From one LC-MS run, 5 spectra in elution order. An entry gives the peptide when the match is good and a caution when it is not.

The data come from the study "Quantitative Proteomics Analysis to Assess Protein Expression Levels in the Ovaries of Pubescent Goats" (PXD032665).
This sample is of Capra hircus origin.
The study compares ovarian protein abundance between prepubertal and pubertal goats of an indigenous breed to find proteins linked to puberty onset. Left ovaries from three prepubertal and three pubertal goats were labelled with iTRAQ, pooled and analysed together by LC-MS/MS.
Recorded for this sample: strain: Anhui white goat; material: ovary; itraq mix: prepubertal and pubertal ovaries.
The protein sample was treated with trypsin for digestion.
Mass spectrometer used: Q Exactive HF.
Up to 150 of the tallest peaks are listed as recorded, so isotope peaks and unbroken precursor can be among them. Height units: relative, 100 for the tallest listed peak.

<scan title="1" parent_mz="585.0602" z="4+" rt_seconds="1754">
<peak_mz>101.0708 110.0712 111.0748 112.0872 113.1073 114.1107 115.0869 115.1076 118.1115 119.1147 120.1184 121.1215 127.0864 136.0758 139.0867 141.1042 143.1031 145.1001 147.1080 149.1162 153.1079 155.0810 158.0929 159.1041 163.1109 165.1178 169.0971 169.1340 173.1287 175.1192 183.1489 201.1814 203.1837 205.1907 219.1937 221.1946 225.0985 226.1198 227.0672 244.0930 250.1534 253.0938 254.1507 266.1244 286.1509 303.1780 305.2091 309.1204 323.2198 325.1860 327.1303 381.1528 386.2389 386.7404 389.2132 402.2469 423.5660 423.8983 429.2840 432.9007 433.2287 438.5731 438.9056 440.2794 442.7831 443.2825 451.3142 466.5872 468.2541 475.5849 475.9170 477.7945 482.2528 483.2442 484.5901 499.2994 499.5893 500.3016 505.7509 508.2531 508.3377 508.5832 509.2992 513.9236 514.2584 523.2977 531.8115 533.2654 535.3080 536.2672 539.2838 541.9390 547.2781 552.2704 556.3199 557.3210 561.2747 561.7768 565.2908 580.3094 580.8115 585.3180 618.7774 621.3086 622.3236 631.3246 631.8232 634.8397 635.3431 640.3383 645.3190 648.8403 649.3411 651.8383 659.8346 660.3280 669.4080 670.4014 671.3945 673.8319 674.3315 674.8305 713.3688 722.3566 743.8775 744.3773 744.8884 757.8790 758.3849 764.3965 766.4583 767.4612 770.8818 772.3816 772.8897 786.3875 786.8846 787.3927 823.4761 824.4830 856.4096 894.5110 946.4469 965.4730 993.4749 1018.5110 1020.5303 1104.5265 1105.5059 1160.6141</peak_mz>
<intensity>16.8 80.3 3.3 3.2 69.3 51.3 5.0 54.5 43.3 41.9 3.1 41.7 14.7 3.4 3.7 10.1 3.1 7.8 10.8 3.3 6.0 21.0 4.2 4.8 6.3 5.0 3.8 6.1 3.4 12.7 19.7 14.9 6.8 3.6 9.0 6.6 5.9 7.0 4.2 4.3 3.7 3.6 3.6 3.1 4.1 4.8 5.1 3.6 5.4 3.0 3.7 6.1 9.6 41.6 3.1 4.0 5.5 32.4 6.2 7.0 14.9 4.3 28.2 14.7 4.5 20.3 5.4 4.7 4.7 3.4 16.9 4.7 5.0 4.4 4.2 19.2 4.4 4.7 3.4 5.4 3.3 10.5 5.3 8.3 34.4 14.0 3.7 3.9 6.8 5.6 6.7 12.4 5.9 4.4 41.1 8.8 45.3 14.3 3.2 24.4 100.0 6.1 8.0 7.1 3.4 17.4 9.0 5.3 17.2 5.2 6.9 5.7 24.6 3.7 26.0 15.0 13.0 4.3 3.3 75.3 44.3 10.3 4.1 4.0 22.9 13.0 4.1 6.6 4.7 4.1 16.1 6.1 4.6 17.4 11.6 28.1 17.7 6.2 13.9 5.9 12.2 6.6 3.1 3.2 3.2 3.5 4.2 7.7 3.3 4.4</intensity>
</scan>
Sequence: (+304.21)-SGD(+57.02)RGETGPAGPAGPIGPVGAR [0.65] or (+304.21)-SGDRGE(+57.02)TGPAGPAGPIGPVGAR [0.05]
The peaks do not settle the modification site.
Identified fragments for the first candidate:
precursor-NH3 4+	580.8115
b11 2+	673.8319
tag reporter	113.1073
tag reporter	115.1076
tag reporter	114.1107
b8 2+	561.2747
b11 2+ iso1	674.3315
tag reporter	118.1115
tag reporter	119.1147
tag reporter	121.1215
y6	556.3199
b14 2+	786.3875
y21 3+	649.3411
y17-NH3 2+	743.8775
y5	499.2994
b14 2+ iso1	786.8846
y8	766.4583
b8 2+ iso1	561.7768
y9	823.4761
y7	669.4080
y17-NH3 2+ iso1	744.3773
y1	175.1192
b11 2+ iso2	674.8305
y6 iso1	557.3210
b8-NH3	1104.5265
b3	621.3086
internal GPA	226.1198
b10 2+	645.3190
y6-NH3	539.2838
b13 2+	757.8790
y10	894.5110
b14 2+ iso2	787.3927
y8 iso1	767.4612
y9 iso1	824.4830
b6 2+	482.2528
y3	303.1780
b13 2+ iso1	758.3849
y5 iso1	500.3016
b8-H2O 2+	552.2704
y1-NH3	158.0929
y3-NH3	286.1509
y4	402.2469
b12 2+	722.3566
y5 2+	250.1534
internal GPV	254.1507
R-NH3 immonium	112.0872
tag reporter	120.1184
b6-NH3	946.4469
b4 2+	389.2132
internal GPIG	325.1860

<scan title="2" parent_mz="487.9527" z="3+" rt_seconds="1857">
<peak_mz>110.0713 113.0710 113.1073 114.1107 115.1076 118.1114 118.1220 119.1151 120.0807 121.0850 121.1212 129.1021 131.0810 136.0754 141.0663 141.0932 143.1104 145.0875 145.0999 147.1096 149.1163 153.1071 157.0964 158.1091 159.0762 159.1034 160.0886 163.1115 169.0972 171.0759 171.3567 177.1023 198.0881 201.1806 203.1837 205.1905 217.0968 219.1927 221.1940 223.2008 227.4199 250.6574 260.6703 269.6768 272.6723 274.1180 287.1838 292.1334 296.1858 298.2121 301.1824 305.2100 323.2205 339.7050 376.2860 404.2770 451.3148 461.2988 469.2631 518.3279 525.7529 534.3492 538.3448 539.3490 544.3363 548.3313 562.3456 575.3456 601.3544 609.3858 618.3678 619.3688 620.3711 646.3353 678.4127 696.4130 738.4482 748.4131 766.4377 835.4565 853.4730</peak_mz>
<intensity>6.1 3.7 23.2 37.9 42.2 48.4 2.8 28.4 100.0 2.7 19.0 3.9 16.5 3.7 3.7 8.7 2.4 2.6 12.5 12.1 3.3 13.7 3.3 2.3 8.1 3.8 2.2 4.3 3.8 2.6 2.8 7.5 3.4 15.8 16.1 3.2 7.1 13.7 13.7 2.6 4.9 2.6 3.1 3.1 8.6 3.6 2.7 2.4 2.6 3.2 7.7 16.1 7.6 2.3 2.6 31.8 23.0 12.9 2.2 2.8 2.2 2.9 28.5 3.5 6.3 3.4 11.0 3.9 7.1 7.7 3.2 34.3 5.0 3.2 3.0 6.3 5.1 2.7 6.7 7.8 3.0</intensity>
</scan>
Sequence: (+304.21)-VGTGFSASK(+304.21) [0.99]
Identified fragments:
tag reporter	118.1114
tag reporter	115.1076
tag reporter	114.1107
b4	619.3688
b1	404.2770
y2	538.3448
tag reporter	119.1151
tag reporter	113.1073
y1	451.3148
tag reporter	121.1212
internal GT-CO	131.0810
cleaved tag	305.2100
b2	461.2988
b3	562.3456
internal GT	159.0762
b6-H2O	835.4565
y3	609.3858
b4-H2O	601.3544
b5	766.4377
b3-H2O	544.3363
y4	696.4130
b4 iso1	620.3711
internal GT-H2O	141.0663
y2 iso1	539.3490
y2 2+	269.6768
y2-H2O 2+	260.6703
b6	853.4730
y4-H2O	678.4127
a3	534.3492
tag reporter	118.1220
b5-H2O	748.4131
a1	376.2860
y3-H2O 2+	296.1858
y4-H2O 2+	339.7050

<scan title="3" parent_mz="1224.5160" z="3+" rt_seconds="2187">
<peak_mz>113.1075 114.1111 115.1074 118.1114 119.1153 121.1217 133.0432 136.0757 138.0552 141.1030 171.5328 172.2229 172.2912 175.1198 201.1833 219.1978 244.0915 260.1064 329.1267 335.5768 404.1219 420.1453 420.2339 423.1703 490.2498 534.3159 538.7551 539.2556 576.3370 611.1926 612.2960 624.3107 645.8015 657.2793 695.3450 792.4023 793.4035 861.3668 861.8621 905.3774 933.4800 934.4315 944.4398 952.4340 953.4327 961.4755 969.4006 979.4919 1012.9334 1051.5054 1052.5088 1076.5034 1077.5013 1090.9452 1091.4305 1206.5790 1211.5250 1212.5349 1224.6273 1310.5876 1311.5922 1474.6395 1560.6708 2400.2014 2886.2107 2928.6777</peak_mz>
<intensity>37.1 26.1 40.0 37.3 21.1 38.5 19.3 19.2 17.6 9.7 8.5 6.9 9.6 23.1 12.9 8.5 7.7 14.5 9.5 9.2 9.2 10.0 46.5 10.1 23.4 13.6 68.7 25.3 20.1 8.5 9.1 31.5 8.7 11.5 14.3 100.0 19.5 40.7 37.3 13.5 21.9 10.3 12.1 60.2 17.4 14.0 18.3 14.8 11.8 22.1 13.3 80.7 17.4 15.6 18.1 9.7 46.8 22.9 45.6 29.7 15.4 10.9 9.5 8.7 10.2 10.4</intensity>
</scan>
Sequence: (+304.21)-DRPC(+57.02)QN(+0.98)GGQC(+57.02)QDSESSSYVC(+57.02)VC(+57.02)PAGFTGSR [0.99]
Identified fragments:
y8	792.4023
b6	1076.5034
b6 2+	538.7551
y9	952.4340
y11	1211.5250
b1	420.2339
b12 2+	861.3668
tag reporter	115.1074
tag reporter	121.1217
tag reporter	118.1114
b12 2+ iso1	861.8621
tag reporter	113.1075
y6	624.3107
y12	1310.5876
tag reporter	114.1111
b6 2+ iso1	539.2556
y1	175.1198
y11 iso1	1212.5349
y10	1051.5054
a5	933.4800
tag reporter	119.1153
b2	576.3370
y8 iso1	793.4035
C(cam) immonium	133.0432
Y immonium	136.0757
b14 2+	969.4006
b17-NH3 2+	1091.4305
b6 iso1	1077.5013
y9 iso1	953.4327
b17-H2O 2+	1090.9452
y12 iso1	1311.5922
internal VC(+57.02)	260.1064
y7	695.3450
b5	961.4755
y10 iso1	1052.5088
b5-NH3	944.4398
b15 2+	1012.9334
y9-H2O	934.4315
internal YVC(+57.02)	423.1703
internal C(+57.02)PA	329.1267
y14	1560.6708
internal C(+57.02)QN(+0.98)	404.1219
internal QN(+0.98)	244.0915

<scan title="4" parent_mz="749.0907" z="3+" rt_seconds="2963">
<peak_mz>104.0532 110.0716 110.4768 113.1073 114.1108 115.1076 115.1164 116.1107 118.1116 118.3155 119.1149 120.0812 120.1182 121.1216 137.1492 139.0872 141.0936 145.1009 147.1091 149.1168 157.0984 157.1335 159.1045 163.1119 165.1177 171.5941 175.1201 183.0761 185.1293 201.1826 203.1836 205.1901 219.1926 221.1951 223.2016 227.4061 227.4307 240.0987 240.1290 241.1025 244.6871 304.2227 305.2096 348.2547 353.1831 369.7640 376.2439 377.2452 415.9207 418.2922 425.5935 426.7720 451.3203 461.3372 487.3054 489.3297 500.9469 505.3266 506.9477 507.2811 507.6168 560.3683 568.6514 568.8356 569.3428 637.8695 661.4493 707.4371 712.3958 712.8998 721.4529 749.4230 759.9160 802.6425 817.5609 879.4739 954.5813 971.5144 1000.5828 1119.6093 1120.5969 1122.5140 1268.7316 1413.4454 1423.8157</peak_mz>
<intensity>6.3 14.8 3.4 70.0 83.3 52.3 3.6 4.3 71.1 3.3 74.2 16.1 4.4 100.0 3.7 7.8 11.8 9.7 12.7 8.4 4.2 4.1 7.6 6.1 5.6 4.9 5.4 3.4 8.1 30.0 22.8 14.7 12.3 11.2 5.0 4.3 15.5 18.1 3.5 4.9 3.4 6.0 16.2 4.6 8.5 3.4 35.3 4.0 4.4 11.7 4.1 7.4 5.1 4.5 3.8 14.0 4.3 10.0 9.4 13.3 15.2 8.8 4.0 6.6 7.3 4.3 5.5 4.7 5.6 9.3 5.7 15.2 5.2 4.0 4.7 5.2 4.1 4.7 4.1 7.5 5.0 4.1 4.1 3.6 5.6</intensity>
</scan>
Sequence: (+304.21)-ALAFN(+0.98)GVMFGDRPLK(+304.21) [0.90]
Identified fragments:
tag reporter	121.1216
tag reporter	114.1108
tag reporter	119.1149
tag reporter	118.1116
tag reporter	113.1073
tag reporter	115.1076
b1	376.2439
cleaved tag	305.2096
b2	489.3297
y10 2+ iso1	712.8998
b3	560.3683
y7 2+ iso1	569.3428
y7 2+	568.8356
M immonium	104.0532
y10	1423.8157
y10 2+	712.3958
y3	661.4493
b6	879.4739
y1	451.3203
b4	707.4371
y4	817.5609
a1	348.2547
a2	461.3372
tag reporter	120.1182
tag reporter	116.1107
b1 iso1	377.2452
tag reporter	115.1164

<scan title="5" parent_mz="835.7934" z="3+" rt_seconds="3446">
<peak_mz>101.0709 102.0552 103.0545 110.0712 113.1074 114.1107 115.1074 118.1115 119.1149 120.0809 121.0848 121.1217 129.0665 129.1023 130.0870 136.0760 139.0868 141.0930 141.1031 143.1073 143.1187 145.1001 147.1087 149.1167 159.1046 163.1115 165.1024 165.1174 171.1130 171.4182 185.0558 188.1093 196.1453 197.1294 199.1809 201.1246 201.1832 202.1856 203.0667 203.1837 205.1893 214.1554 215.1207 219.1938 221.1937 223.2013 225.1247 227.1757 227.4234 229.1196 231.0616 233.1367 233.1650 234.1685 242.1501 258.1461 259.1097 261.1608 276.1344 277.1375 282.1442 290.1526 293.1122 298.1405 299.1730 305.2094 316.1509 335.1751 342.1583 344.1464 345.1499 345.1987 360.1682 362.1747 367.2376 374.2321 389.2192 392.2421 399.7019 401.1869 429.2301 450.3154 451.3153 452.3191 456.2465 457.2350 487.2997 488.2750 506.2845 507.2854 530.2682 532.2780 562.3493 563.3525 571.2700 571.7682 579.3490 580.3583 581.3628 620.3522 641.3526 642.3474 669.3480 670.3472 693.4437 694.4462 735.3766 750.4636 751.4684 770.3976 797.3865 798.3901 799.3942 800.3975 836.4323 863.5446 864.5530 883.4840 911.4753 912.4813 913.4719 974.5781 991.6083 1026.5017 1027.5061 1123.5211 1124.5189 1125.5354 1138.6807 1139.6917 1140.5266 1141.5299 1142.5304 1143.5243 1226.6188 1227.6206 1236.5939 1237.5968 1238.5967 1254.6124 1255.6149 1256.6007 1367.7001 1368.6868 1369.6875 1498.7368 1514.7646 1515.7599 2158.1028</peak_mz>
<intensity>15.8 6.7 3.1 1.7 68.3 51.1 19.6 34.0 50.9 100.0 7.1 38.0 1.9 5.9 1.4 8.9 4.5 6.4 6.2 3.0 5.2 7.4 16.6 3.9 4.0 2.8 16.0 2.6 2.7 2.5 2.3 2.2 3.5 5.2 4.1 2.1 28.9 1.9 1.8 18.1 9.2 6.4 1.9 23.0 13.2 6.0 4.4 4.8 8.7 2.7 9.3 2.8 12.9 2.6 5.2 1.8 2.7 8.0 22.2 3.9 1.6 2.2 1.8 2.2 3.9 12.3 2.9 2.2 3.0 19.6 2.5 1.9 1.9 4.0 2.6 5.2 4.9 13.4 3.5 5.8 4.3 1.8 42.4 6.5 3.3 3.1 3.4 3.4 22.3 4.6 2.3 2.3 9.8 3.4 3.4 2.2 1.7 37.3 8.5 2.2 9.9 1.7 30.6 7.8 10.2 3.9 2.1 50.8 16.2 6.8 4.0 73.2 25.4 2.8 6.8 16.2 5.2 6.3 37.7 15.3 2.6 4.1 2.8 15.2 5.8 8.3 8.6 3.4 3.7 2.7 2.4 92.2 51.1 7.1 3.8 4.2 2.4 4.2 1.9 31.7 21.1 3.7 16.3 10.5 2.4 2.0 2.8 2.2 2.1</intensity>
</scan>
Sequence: (+304.21)-SNYELN(+0.98)DILFQLGIEK(+304.21) [0.99]
Identified fragments:
b7	1141.5299
b4	798.3901
tag reporter	113.1074
b7 iso1	1142.5304
tag reporter	114.1107
tag reporter	119.1149
y4	750.4636
y1	451.3153
tag reporter	121.1217
b5	911.4753
y2	580.3583
tag reporter	118.1115
b8	1254.6124
b3	669.3480
b4 iso1	799.3942
b2	506.2845
internal FQ	276.1344
b8 iso1	1255.6149
tag reporter	115.1074
internal LN(+0.98)D	344.1464
b9	1367.7001
y5	863.5446
y4 iso1	751.4684
Q immonium	101.0709
b5 iso1	912.4813
b6	1026.5017
b1	392.2421
internal LF-CO	233.1650
cleaved tag	305.2094
y3	693.4437
a3	641.3526
y2-H2O	562.3493
internal N(+0.98)D	231.0616
Y immonium	136.0760
b7-H2O iso1	1124.5189
y2 iso1	581.3628
b7-H2O	1123.5211
internal LF	261.1608
b3 iso1	670.3472
b7 iso2	1143.5243
a4	770.3976
E immonium	102.0552
y1 iso1	452.3191
internal QL-CO	214.1554
a5	883.4840
b6 iso1	1027.5061
internal QL	242.1501
y5 iso1	864.5530
internal LG-CO	143.1187
internal LFQ	389.2192
internal IL	227.1757
b2 iso1	507.2854
b8-NH3	1237.5968
a8 iso1	1227.6206
internal IL-CO	199.1809
y6-NH3	974.5781
internal QLG	299.1730
internal FQ iso1	277.1375
y3 iso1	694.4462
a8	1226.6188
y7	1138.6807
b2-H2O	488.2750
y2-H2O iso1	563.3525
y6-H2O 2+	487.2997
b4 iso2	800.3975
b10	1514.7646
y6	991.6083
y7 iso1	1139.6917
internal LN(+0.98)	229.1196
internal LG	171.1130
internal LF-CO iso1	234.1685
internal LN(+0.98)D iso1	345.1499
b8-H2O	1236.5939
b10 iso1	1515.7599
internal LN(+0.98)-CO	201.1246
b8-NH3 iso1	1238.5967
internal YE	293.1122
internal N(+0.98)D-CO	203.0667